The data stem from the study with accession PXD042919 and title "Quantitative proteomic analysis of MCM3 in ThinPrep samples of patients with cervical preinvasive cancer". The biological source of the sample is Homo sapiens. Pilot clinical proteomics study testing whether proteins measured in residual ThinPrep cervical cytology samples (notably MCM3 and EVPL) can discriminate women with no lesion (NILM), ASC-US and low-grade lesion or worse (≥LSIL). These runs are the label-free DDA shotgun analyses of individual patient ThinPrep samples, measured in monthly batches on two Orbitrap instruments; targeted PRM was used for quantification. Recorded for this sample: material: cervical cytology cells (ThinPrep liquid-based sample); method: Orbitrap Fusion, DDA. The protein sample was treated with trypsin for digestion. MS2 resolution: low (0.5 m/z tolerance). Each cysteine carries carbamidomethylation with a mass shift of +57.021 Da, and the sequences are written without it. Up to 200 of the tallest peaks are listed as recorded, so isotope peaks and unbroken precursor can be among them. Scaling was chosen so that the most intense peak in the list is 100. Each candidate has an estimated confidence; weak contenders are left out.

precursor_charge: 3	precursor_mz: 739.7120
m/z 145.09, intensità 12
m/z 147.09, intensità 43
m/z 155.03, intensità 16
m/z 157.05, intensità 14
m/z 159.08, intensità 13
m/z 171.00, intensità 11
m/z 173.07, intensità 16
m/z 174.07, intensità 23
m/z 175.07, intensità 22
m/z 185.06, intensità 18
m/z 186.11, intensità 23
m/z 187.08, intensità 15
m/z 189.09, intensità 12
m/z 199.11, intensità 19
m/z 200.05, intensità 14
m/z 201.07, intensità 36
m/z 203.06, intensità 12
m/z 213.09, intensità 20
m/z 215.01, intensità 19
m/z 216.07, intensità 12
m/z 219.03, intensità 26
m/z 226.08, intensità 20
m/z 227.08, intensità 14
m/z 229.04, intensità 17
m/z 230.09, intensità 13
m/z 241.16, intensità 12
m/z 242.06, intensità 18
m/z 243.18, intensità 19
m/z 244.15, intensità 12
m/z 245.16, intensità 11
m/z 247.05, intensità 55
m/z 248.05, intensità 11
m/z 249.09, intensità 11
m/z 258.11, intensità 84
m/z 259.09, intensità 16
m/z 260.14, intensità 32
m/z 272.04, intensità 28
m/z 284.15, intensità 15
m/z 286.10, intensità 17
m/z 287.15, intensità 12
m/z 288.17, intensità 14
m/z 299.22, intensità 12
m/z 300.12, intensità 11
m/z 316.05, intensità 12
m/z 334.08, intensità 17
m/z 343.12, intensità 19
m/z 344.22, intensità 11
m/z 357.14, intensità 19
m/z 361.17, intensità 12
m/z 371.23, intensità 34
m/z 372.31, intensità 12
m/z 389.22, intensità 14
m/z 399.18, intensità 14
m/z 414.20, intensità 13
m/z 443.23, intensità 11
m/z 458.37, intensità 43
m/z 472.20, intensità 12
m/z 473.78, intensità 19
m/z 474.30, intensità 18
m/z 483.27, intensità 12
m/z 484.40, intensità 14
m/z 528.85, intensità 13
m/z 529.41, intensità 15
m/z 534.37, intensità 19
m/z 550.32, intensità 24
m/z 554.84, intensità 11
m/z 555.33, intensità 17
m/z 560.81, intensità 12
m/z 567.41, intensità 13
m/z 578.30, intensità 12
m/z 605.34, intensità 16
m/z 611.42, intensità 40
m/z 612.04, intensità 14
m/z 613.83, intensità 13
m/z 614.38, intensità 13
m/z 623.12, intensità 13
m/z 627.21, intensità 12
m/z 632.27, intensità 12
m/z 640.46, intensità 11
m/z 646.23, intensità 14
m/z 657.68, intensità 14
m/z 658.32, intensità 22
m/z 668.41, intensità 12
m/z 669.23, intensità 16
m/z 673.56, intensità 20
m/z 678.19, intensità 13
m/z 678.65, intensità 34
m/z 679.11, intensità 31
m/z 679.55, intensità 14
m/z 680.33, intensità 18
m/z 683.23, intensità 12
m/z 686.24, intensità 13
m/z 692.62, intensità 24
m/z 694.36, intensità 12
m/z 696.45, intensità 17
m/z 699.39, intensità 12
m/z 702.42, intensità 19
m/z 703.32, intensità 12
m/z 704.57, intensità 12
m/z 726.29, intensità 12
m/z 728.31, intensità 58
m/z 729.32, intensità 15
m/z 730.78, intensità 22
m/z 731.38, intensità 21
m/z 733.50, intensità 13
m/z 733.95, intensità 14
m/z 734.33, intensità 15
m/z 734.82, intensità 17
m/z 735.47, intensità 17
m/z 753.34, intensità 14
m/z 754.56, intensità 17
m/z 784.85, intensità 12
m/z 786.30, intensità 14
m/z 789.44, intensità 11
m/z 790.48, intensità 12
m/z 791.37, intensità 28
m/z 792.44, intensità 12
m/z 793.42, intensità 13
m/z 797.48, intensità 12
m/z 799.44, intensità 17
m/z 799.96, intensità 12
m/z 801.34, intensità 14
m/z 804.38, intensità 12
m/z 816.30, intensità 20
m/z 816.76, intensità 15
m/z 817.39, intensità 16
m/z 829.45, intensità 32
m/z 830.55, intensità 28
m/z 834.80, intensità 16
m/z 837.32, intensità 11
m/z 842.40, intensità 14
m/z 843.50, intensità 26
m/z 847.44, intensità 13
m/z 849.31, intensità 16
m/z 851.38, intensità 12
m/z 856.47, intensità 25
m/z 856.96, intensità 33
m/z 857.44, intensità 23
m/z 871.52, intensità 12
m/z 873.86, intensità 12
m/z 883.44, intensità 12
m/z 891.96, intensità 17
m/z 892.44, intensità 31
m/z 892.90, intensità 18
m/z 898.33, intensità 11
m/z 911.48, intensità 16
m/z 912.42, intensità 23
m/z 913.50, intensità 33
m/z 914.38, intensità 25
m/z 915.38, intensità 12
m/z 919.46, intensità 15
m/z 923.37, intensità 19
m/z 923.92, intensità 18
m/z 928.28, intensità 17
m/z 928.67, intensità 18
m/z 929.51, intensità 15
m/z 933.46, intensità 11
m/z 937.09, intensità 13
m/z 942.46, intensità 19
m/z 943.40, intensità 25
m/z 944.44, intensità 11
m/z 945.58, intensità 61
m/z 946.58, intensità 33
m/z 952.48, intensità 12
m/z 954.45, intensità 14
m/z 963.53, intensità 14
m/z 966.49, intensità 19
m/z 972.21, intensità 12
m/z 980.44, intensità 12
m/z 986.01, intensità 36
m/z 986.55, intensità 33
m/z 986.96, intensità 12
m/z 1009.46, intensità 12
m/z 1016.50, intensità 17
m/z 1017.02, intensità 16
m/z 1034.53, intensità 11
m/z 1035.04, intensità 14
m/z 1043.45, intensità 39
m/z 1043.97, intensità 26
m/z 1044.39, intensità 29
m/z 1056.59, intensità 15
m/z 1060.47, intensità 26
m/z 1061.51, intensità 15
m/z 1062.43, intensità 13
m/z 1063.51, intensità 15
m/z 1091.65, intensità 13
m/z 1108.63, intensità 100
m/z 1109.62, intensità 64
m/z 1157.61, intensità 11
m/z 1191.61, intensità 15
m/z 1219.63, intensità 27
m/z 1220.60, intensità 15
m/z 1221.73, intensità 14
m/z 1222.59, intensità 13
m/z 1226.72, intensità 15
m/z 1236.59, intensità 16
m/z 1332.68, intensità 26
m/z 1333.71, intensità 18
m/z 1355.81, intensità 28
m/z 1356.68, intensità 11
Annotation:
- y1, 147.09
- y2, 260.14
- y3, 361.17
- y4, 458.37
- y5, 605.34
- y7, 829.45
- y9, 1056.59
- y10²⁺, 578.30
- y11, 1226.72
- y12, 1355.81
- y12²⁺, 678.65
- y13²⁺, 728.31
- y14²⁺, 799.44
- y15²⁺, 856.96
- y16²⁺, 892.44
- y17²⁺, 942.46
- y18²⁺, 986.01
- y19²⁺, 1043.45
- b2, 247.05
- b3, 334.08
- b2-H2O, 229.04
- b3-H2O, 316.05
- a2, 219.03
- y12 13C, 1356.68
Ranking: {"MDSTANE(me)VEAVKVHSFPTLK": "60%", "MDSTANEVE(me)AVKVHSFPTLK": "25%", "other": "15%"}
Positional isomers that this scan does not fully resolve.
Protein: Protein disulfide-isomerase (P4HB, P07237)
Protein's organism: Homo sapiens
Precursor neutral mass: 2216.114 Da